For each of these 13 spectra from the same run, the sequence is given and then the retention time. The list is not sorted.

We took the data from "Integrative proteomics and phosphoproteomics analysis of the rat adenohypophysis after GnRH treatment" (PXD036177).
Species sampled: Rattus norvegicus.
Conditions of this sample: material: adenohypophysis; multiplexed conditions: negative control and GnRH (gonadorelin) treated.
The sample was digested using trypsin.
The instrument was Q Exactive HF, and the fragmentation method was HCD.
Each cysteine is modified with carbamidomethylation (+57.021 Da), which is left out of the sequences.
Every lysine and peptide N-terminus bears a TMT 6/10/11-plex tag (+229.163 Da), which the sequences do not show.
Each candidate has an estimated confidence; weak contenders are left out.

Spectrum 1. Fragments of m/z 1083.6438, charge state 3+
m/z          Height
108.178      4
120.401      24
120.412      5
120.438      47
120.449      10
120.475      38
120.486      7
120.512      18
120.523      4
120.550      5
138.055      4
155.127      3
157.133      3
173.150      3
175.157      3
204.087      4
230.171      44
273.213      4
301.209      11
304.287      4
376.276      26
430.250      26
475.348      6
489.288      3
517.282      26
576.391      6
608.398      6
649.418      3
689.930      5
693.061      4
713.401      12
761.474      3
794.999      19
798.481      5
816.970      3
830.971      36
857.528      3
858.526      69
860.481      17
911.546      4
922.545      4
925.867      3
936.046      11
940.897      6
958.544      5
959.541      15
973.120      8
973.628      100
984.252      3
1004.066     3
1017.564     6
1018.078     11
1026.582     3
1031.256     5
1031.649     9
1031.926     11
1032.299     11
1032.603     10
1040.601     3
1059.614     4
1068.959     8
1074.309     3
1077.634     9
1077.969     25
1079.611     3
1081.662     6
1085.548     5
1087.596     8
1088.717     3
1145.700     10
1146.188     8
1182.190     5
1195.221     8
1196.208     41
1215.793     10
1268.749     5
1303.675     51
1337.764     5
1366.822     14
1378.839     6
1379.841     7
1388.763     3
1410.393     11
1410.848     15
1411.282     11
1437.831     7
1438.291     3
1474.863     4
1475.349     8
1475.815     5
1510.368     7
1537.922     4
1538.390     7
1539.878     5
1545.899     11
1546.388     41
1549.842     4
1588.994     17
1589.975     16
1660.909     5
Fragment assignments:
y1+ +K: 376.276
y2+ +V: 475.348
y3+ +T: 576.391
y5+ +GQ: 761.474
y6+ +P: 858.526
y7+ +K: 1215.793
y7++: 608.398
y8+ +Y: 1378.839
y8++: 689.930
y10+ +PI: 1588.994
y10++: 794.999
y11++ +K: 973.628
y13++ +TD: 1081.662
y14++ +Q: 1145.700
y15++ +V: 1195.221
y16++ +F: 1268.749
y18++ +PV: 1366.822
y18+++: 911.546
y20++ +ES: 1474.863
b1+ +A: 301.209
b2+ +E: 430.250
b3+ +S: 517.282
b5+ +PV: 713.401
b6+ +F: 860.481
b7+ +V: 959.541
b8+ +Q: 1087.596
b10+ +TD: 1303.675
b11+ +K: 1660.909
b11++: 830.971
b13++ +PI: 936.046
b14++ +Y: 1017.564
b15++ +K: 1196.208
a1+: 273.213
a3+: 489.288
parent-H2O+++: 1077.634
parent-NH3+++: 1077.969
cleaved tag: 230.171
y8+ iso1: 1379.841
Sequence: AESPVFVQTDKPIYKPGQTVK
Match confidence: very strong
Not ruled out: none in contention
RT (min): 40.0

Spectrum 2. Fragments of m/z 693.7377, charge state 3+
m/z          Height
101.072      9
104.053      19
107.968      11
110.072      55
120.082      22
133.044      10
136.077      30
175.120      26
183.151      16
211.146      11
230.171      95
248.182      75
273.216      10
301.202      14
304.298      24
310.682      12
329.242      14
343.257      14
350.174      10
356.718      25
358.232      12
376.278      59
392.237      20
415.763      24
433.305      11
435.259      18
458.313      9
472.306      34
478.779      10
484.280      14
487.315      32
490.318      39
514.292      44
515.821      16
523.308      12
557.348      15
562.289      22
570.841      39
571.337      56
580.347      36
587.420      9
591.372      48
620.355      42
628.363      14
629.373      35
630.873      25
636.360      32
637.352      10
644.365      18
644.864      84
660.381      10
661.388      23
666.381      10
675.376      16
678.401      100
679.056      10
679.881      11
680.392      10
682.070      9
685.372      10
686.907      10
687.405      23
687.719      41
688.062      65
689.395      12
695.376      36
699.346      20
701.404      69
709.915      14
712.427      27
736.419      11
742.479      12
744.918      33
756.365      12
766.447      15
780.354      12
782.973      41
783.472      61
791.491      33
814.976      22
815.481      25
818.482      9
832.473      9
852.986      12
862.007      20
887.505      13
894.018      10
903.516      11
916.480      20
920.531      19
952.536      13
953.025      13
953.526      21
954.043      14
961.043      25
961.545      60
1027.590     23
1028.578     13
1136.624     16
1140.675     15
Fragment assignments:
y1+ +K: 376.278
y2+ +N: 490.318
y3+ +T: 591.372
y4+ +S: 678.401
y5+ +L: 791.491
y6+ +E: 920.531
y8+ +SE: 1136.624
b1+ +K: 587.420
b3++ +NE: 415.763
b4++ +L: 472.306
b5++ +S: 515.821
b6++ +E: 580.347
b7++ +E: 644.864
b8++ +L: 701.404
b9++ +S: 744.918
y4-H2O+: 660.381
y4-NH3+: 661.388
y6-NH3+: 903.516
b6-H2O++: 571.337
b7-NH3++: 636.360
b9-NH3++: 736.419
parent-NH3+++: 688.062
cleaved tag: 230.171
Sequence: KNELSEELSTNK
Match confidence: very strong
Not ruled out: none in contention
RT (min): 31.6

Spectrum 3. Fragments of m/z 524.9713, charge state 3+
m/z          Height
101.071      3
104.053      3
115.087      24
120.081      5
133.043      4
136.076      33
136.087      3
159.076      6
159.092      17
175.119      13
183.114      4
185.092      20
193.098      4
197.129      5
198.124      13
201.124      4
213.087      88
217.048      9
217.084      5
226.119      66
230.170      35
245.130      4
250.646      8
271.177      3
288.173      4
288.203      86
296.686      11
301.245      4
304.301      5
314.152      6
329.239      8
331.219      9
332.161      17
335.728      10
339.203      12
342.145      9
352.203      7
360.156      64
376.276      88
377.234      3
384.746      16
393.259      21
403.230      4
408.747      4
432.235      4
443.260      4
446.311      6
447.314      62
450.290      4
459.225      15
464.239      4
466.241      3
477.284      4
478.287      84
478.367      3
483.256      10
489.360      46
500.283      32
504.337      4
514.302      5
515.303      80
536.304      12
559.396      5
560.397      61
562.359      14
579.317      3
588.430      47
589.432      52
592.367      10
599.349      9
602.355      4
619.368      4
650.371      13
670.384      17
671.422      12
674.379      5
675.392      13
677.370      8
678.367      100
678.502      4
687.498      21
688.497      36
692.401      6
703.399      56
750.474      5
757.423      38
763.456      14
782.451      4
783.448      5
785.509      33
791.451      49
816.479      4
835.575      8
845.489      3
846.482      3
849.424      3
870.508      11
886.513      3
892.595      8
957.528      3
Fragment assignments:
y1+ +R: 175.119
y2+ +I: 288.203
y3+ +D: 403.230
y4+ +P: 500.283
y4++: 250.646
y5+ +V: 599.349
y6+ +A: 670.384
y7+ +S: 757.423
y8+ +L: 870.508
b1+ +T: 331.219
b2+ +F: 478.287
b4+ +PQ: 703.399
b5+ +L: 816.479
y2-NH3+: 271.177
y4-NH3+: 483.256
b7-NH3+: 957.528
a2+: 450.290
int(PQL): 339.203
Q immonium: 101.071
F immonium: 120.081
cleaved tag: 230.170
Sequence: TFPQLSAVPDIR
Match confidence: very strong
Not ruled out: none in contention
RT (min): 46.8

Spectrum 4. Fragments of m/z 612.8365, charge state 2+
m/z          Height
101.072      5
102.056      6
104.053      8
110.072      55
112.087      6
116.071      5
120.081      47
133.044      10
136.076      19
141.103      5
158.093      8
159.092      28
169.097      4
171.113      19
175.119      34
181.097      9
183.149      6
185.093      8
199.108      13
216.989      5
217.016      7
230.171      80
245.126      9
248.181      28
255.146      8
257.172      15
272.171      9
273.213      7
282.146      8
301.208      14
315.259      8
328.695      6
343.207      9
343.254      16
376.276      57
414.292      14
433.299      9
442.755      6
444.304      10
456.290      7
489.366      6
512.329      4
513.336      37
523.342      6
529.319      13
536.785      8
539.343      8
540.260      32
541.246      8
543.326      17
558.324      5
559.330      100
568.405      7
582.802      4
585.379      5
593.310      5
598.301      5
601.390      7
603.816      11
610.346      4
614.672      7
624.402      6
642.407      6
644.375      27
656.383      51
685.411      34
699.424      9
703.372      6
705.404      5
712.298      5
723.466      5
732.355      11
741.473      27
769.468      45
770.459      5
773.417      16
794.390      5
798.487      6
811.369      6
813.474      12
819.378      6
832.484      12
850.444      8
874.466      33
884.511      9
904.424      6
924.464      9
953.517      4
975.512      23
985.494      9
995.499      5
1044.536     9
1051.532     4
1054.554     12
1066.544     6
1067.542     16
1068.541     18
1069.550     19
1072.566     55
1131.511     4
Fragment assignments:
y1+ +R: 175.119
y4+ +FMS: 540.260
y8+: 924.464
b1+ +A: 301.208
b2+ +L: 414.292
b5+ +VGD: 685.411
b6+ +F: 832.484
y1-NH3+: 158.093
y2-NH3+: 245.126
a1+: 273.213
M immonium: 104.053
R-NH3 immonium: 112.087
F immonium: 120.081
cleaved tag: 230.171
Sequence: ALVGDFMSR
Match confidence: very strong
Not ruled out: none in contention
RT (min): 42.6

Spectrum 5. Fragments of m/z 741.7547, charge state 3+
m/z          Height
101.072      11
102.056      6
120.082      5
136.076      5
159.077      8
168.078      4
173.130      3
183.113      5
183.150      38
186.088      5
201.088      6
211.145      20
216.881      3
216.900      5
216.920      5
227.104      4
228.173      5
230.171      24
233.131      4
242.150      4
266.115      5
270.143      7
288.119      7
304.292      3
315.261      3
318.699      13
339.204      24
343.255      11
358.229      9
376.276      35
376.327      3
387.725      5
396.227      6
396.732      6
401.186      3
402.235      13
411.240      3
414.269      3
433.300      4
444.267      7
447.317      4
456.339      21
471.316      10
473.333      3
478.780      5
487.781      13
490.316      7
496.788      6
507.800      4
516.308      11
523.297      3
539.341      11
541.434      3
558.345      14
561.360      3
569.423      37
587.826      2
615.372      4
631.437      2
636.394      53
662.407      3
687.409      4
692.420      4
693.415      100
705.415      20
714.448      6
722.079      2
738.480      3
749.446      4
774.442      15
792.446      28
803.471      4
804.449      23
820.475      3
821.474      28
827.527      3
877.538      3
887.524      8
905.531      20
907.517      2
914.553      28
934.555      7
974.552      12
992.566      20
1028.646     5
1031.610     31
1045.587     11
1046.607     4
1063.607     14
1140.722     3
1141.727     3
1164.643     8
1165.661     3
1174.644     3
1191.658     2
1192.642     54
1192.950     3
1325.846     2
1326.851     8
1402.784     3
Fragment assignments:
y1+ +K: 376.276
y2+ +Y: 539.341
y3+ +P: 636.394
y3++: 318.699
y4+ +G: 693.415
y5+ +Q: 821.474
y5++: 411.240
y6+ +I: 934.555
y7+ +P: 1031.610
y7++: 516.308
b1+ +Q: 358.229
b2+ +L: 471.316
b3+ +S: 558.345
b4+ +F: 705.415
b5+ +S: 792.446
b6+ +L: 905.531
b7+ +S: 992.566
b8+ +A: 1063.607
b9+ +E: 1192.642
b11+ +PI: 1402.784
y5-NH3+: 804.449
y7-NH3++: 507.800
b4-H2O+: 687.409
b5-H2O+: 774.442
b6-H2O+: 887.524
b7-H2O+: 974.552
b8-H2O+: 1045.587
b9-H2O+: 1174.644
a6+: 877.538
a9+: 1164.643
int(SA): 159.077
int(PI-CO): 183.150
int(QG): 186.088
int(AE): 201.088
int(PI): 211.145
int(EP): 227.104
int(IQ): 242.150
int(SAE): 288.119
int(PIQ): 339.204
int(PIQG): 396.227
Q immonium: 101.072
E immonium: 102.056
F immonium: 120.082
Y immonium: 136.076
cleaved tag: 230.171
Sequence: QLSFSLSAEPIQGPYK
Match confidence: very strong
Not ruled out: none in contention
RT (min): 47.9

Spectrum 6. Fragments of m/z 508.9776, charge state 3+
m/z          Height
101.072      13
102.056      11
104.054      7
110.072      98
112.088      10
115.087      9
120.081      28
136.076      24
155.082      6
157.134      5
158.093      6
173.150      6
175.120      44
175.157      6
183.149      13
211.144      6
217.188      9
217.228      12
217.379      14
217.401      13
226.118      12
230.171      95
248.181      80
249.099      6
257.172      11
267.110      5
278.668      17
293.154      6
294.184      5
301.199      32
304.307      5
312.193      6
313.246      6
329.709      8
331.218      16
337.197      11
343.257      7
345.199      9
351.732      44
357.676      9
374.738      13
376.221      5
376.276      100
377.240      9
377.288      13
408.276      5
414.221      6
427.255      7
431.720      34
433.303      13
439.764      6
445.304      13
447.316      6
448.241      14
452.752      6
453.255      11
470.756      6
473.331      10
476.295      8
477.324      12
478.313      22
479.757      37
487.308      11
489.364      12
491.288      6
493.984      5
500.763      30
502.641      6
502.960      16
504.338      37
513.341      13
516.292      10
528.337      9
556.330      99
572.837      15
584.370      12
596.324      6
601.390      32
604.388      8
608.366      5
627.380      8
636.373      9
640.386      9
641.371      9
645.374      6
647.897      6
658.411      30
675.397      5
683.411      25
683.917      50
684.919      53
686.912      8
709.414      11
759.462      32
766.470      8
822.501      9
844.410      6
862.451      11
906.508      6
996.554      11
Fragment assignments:
y1+ +K: 376.276
y2+ +Q: 504.338
y3+ +P: 601.390
y3++: 301.199
y4+ +G: 658.411
y4++: 329.709
y5+ +T: 759.462
b1+ +T: 331.218
b3+ +PQ: 556.330
b5+ +PL: 766.470
y2-NH3+: 487.308
y3-NH3+: 584.370
y7-H2O++: 476.295
a3+: 528.337
int(PLT-H2O): 294.184
int(PLT): 312.193
Q immonium: 101.072
cleaved tag: 230.171
Sequence: TPQPLTGPQK
Match confidence: very strong
Not ruled out: none in contention
RT (min): 27.3

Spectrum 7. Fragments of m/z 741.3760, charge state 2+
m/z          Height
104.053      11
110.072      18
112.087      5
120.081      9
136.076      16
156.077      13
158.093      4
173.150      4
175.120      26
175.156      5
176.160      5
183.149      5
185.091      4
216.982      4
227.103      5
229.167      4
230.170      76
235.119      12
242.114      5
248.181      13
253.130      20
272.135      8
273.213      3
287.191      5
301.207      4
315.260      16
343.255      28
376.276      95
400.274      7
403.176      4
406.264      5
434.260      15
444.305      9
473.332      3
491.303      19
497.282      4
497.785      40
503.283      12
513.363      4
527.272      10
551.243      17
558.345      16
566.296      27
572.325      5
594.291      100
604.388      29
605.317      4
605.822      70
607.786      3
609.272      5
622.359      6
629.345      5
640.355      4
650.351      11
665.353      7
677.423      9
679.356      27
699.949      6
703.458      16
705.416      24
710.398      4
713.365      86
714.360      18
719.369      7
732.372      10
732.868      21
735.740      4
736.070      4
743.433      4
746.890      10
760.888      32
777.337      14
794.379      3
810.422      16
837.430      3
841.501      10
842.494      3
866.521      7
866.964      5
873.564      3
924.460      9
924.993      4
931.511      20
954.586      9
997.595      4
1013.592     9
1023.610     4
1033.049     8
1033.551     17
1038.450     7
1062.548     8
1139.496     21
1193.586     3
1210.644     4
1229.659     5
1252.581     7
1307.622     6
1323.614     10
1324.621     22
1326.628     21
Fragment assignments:
y1+ +R: 175.120
y4+ +MMN: 551.243
y6+ +PE: 777.337
y8+ +NF: 1038.450
y9+ +T: 1139.496
b1+ +L: 343.255
b2+ +T: 444.305
b3+ +N: 558.345
b4+ +F: 705.416
b6+ +PE: 931.511
b7+ +M: 1062.548
b8+ +M: 1193.586
b9+ +N: 1307.622
y1-NH3+: 158.093
y2-NH3+: 272.135
y3-NH3+: 403.176
a1+: 315.260
a4+: 677.423
parent-H2O++: 732.372
parent-NH3++: 732.868
M immonium: 104.053
R-NH3 immonium: 112.087
F immonium: 120.081
cleaved tag: 230.170
Sequence: LTNFPEMMNR
Match confidence: very strong
Not ruled out: none in contention
Looks chimeric with: EKYDTDFYVLDK/3 at m/z 741.75, with y1+ 376.276, y2+ 491.303, y3+ 604.388, y4+ 703.458, y5+ 866.521, y6+ 1013.592, b6+ 1210.644, y8+ 1229.659
RT (min): 44.3

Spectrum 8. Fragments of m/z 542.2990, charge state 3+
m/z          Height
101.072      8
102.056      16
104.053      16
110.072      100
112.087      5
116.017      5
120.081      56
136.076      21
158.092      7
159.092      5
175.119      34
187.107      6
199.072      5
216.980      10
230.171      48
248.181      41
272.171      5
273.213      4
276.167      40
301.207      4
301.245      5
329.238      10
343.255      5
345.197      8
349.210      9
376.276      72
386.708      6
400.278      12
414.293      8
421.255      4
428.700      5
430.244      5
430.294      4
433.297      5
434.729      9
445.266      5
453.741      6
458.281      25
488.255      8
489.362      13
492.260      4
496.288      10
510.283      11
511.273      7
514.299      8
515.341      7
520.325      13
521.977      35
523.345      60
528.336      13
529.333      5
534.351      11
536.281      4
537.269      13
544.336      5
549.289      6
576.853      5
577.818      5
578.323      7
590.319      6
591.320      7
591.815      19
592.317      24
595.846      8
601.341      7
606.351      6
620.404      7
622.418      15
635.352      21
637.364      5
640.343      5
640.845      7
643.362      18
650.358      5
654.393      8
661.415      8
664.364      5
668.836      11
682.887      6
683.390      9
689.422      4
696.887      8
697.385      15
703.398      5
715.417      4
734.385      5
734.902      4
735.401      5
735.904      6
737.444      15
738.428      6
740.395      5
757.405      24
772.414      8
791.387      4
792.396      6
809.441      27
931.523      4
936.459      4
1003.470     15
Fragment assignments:
y1+ +K: 376.276
y2+ +F: 523.345
y3+ +V: 622.418
y4+ +D: 737.444
y7++ +DNM: 549.289
b1+ +V: 329.238
b2+ +A: 400.278
b3+ +Q: 528.336
b4+ +D: 643.362
b5+ +N: 757.405
b7+ +MD: 1003.470
a1+: 301.245
Q immonium: 101.072
M immonium: 104.053
F immonium: 120.081
cleaved tag: 230.171
Sequence: VAQDNMDVFK
Match confidence: very strong
Not ruled out: none in contention
RT (min): 40.3

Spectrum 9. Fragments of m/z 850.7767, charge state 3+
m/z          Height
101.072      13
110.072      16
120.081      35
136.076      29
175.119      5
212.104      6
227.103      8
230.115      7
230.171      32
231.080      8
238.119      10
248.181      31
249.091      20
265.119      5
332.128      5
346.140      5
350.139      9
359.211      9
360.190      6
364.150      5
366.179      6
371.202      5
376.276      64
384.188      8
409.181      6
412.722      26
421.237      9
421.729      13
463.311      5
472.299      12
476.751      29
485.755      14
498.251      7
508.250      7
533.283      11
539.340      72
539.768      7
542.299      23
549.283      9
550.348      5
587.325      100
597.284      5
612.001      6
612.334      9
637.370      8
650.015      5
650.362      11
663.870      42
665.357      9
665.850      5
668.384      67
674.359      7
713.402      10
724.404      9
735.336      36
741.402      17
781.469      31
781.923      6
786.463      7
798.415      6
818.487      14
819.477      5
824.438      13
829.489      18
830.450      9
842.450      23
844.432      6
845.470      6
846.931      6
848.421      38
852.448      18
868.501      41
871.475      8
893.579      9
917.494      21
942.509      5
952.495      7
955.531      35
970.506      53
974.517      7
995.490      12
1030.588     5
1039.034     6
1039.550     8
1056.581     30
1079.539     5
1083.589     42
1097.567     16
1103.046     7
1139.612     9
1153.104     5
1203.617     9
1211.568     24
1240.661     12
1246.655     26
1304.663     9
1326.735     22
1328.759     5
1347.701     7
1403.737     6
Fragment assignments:
y1+ +K: 376.276
y2+ +Y: 539.340
y3+ +E: 668.384
y4+ +L: 781.469
y5+ +S: 868.501
y6+ +S: 955.531
y7+ +T: 1056.581
y8+ +M(ox): 1203.617
y9+ +T: 1304.663
b1+ +E: 359.211
b2+ +I: 472.299
b3+ +D: 587.325
b5+ +PG: 741.402
b6+ +T: 842.450
b7+ +Q: 970.506
b8+ +L: 1083.589
b9+ +Y: 1246.655
b10+ +T: 1347.701
y7-NH3+: 1039.550
y8-CH4SO+: 1139.612
y9-CH4SO+: 1240.661
y10-CH4SO+: 1403.737
b6-H2O+: 824.438
b7-H2O+: 952.495
a5+: 713.402
a7+: 942.509
int(TQ-H2O): 212.104
int(TQ): 230.115
int(TM(ox)-H2O): 231.080
int(TM(ox)): 249.091
int(YT): 265.119
int(TM(ox)T-H2O): 332.128
int(TM(ox)T): 350.139
int(PGTQ): 384.188
Q immonium: 101.072
Y immonium: 136.076
cleaved tag: 230.171
Sequence: EIDPGTQLYTM(ox)TSSLEYK
Match confidence: very strong
Not ruled out: none in contention
RT (min): 45.5

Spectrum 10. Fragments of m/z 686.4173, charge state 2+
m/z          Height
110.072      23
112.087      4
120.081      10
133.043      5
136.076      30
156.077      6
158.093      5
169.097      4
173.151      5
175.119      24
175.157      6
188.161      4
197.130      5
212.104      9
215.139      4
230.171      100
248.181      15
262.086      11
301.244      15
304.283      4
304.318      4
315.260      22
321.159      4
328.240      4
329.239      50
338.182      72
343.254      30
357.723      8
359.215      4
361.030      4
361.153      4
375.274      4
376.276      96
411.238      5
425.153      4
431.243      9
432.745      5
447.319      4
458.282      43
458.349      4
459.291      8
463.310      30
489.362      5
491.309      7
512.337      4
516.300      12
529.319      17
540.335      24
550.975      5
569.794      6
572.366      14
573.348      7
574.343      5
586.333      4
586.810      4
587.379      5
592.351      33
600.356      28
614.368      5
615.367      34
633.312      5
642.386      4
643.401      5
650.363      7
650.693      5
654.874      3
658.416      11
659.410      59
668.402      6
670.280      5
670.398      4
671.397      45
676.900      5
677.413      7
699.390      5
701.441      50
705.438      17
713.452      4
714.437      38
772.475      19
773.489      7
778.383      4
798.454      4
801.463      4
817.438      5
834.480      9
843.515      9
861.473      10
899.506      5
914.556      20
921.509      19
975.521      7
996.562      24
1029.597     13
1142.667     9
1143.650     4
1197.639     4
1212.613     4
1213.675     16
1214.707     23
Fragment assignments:
y1+ +K: 376.276
y2+ +D: 491.309
y4+ +PL: 701.441
y5+ +A: 772.475
y6+ +A: 843.515
y7+ +A: 914.556
y8+ +D: 1029.597
b1+ +I: 343.254
b2+ +D: 458.282
b3+ +A: 529.319
b4+ +A: 600.356
b5+ +A: 671.397
b8+ +PLD: 996.562
a1+: 315.260
a5+: 643.401
parent-H2O++: 677.413
cleaved tag: 230.171
Sequence: IDAAAPLDK
Match confidence: very strong
Not ruled out: none in contention
Looks chimeric with: ATNVVM(ox)NYSEIESK/3 at m/z 687.03, with y2+ 463.310, b3+ 516.300, y3+ 592.351, b4+ 615.367, y4+ 705.438, b5+ 714.437, y5+ 834.480, b6+ 861.473, y6+ 921.509, b7+ 975.521
RT (min): 36.8

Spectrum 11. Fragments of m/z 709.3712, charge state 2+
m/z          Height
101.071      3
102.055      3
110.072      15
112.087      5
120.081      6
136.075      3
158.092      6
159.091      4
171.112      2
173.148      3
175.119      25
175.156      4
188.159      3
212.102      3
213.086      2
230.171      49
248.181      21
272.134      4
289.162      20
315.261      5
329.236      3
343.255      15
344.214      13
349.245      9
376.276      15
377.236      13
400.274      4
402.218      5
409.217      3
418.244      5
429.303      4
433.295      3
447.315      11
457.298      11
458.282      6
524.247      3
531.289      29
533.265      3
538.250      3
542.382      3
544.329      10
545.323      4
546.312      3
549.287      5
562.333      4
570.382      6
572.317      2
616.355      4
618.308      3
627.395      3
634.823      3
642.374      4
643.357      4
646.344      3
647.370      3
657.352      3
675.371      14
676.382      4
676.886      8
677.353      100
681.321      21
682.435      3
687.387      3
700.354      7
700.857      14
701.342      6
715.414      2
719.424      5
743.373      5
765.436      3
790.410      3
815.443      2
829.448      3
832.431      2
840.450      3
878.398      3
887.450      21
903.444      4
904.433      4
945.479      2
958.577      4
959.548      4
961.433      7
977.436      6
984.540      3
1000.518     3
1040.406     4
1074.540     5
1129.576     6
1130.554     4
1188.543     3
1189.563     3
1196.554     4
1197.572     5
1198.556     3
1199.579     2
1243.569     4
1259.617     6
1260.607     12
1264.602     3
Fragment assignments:
y1+ +R: 175.119
y2+ +N: 289.162
y4+ +LE: 531.289
y6+ +PD: 743.373
y8+ +SM: 961.433
b1+ +N: 344.214
b2+ +L: 457.298
b3+ +S: 544.329
b4+ +M: 675.371
b6+ +PD: 887.450
b8+ +LE: 1129.576
y1-NH3+: 158.092
y2-NH3+: 272.134
a2+: 429.303
parent-NH3++: 700.857
E immonium: 102.055
R-NH3 immonium: 112.087
cleaved tag: 230.171
Sequence: NLSMPDLENR
Match confidence: very strong
Not ruled out: none in contention
RT (min): 37.2

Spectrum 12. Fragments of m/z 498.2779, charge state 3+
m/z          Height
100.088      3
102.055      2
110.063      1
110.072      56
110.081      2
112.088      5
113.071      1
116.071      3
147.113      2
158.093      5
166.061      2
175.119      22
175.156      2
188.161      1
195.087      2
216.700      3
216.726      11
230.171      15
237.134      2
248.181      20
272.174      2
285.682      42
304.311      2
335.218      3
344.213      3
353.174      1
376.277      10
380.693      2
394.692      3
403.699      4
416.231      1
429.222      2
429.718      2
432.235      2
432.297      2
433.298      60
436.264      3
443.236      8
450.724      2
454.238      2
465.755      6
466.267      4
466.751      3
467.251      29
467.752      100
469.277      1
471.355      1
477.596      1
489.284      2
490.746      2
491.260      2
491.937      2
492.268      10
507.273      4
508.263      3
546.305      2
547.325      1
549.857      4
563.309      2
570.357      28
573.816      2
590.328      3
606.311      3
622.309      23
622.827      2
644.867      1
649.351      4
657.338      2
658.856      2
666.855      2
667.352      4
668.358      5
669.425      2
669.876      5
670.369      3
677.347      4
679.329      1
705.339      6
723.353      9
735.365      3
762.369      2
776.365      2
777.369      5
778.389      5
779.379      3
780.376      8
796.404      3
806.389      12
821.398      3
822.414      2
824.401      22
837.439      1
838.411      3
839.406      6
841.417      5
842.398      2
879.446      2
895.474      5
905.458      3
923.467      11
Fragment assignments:
y1+ +K: 376.277
y2+ +G: 433.298
y3+ +H: 570.357
y3++: 285.682
y4+ +V: 669.425
y4++: 335.218
y6++ +TT: 436.264
b1+ +N: 344.213
b2+ +Y: 507.273
b3+ +D: 622.309
b4+ +T: 723.353
b5+ +T: 824.401
b6+ +V: 923.467
b4-H2O+: 705.339
b5-H2O+: 806.389
b6-H2O+: 905.458
a5+: 796.404
a6+: 895.474
int(HG): 195.087
int(VH): 237.134
H immonium: 110.072
cleaved tag: 230.171
Sequence: NYDTTVHGK
Match confidence: very strong
Not ruled out: none in contention
RT (min): 16.9

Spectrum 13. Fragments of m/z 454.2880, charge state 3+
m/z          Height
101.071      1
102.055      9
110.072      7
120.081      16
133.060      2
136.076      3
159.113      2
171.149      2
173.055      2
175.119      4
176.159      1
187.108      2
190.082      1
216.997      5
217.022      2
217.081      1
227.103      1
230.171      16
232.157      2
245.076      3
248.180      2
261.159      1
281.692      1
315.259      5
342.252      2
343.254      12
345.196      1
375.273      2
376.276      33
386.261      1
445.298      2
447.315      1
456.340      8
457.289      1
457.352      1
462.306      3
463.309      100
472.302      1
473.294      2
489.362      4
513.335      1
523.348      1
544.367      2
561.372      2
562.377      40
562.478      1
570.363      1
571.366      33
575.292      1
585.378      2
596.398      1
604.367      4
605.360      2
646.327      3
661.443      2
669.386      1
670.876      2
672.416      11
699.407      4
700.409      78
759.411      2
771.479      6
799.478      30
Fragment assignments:
y1+ +K: 376.276
y2+ +S: 463.309
y2++: 232.157
y3+ +V: 562.377
y3++: 281.692
y4+ +V: 661.443
b1+ +I: 343.254
b2+ +I: 456.340
b3+ +D: 571.366
b4+ +E: 700.409
b5+ +V: 799.478
y2-H2O+: 445.298
y3-H2O+: 544.367
a1+: 315.259
a4+: 672.416
a5+: 771.479
int(VS-CO): 159.113
int(VS): 187.108
int(DE-CO): 217.081
int(DE): 245.076
E immonium: 102.055
cleaved tag: 230.171
Sequence: IIDEVVSK
Match confidence: very strong
Not ruled out: none in contention
RT (min): 43.3